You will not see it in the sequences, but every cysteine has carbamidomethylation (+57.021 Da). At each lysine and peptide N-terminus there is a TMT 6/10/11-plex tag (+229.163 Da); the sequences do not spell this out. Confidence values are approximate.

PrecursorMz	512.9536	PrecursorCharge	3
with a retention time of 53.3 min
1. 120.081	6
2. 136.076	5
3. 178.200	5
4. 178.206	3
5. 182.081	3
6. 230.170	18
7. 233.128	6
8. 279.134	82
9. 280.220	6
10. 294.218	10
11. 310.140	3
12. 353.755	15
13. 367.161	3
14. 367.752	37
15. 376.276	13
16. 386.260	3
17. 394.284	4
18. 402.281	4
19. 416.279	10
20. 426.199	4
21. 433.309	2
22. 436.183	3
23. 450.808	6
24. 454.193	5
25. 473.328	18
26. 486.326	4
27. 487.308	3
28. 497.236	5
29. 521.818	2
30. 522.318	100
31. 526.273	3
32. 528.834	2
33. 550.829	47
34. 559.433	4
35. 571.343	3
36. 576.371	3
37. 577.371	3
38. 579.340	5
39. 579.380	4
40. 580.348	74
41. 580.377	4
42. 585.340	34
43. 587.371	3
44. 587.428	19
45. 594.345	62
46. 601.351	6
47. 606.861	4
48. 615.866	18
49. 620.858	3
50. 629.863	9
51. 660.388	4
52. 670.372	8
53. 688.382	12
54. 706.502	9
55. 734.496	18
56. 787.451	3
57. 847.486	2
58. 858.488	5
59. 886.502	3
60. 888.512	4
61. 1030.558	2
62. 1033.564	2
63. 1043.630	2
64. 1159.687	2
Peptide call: KFPPDGSAPY, 0.99
Modifications: only the fixed ones
Elemental formula: C67[13C]8H111N13[15N]2O19
Intensity explained: 63%
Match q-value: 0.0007
From protein: Fructose-1,6-bisphosphatase 1 (Fbp1, Q9QXD6)
Protein positions: 232-241
Species: Mus musculus
Observed mass: 1535.839 Da
Cleavage: one end was not made by the enzyme
Peak assignments: 522.318 = b5^2+; 279.134 = y2; 594.345 = b7^2+; 550.829 = b6^2+; 367.752 = b2^2+; 585.340 = b7-H2O^2+; 587.428 = b1; 230.170 = cleaved tag; 734.496 = b2; 416.279 = b3^2+; 294.218 = b1^2+; 706.502 = a2; 629.863 = b8^2+; 120.081 = immonium F; 136.076 = immonium Y; 454.193 = int PPDGS; 559.433 = a1; 367.161 = int PPDG; 310.140 = int PPD; 620.858 = b8-H2O^2+; 182.081 = y1; 1043.630 = b5

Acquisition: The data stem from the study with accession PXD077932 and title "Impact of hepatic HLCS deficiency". Source organism: Mus musculus. The protease used was trypsin. Measured on Orbitrap Fusion Lumos (HCD).